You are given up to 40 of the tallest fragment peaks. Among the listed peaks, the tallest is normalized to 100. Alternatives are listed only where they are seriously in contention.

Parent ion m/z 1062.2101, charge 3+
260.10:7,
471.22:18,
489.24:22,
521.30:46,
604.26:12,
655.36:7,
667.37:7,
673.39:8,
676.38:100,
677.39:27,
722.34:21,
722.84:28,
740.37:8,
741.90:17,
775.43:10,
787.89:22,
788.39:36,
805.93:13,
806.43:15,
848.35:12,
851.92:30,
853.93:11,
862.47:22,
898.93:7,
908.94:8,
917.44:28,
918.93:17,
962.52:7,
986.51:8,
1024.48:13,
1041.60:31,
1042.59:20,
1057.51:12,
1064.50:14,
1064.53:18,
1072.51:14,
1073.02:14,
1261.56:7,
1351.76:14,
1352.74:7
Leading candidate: unassigned
Observed mass: 3183.608 Da

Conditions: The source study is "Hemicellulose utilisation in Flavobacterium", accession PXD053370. Taxon: Flavobacterium sp. F52. Peptides were generated by digestion with trypsin. MS instrument: Orbitrap Fusion.